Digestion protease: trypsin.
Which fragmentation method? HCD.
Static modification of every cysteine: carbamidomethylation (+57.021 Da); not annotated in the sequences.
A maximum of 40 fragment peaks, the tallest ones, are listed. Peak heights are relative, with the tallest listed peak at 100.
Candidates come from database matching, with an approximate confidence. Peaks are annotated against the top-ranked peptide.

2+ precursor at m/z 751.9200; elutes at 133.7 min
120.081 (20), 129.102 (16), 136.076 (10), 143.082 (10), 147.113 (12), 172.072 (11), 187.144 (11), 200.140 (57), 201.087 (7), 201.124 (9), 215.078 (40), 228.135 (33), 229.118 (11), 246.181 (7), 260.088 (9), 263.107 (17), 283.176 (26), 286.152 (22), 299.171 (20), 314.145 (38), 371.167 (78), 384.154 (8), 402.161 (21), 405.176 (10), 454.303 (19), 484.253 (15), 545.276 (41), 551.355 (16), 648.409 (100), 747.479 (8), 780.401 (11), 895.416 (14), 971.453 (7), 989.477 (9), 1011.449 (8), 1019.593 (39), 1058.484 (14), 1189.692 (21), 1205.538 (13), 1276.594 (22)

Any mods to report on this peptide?
Yes. Present: carbamylation on the N-terminus.

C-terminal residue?
Lysine, i.e. K.

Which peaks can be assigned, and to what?
147.113 → y1
454.303 → y4
551.355 → y5
648.409 → y6
747.479 → y7
1019.593 → y11
1189.692 → y13
215.078 → b2
314.145 → b3
371.167 → b4
484.253 → b5
129.102 → y1-H2O
286.152 → a3
228.135 → internal GIG

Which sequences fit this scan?
[Carbamyl]-GNVGIGGSAVPPPPIK
Probability correct: 99%
Competing matches: none

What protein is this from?
YTH domain-containing family protein 3 (YTHDF3, Q7Z739), residues 256 to 271.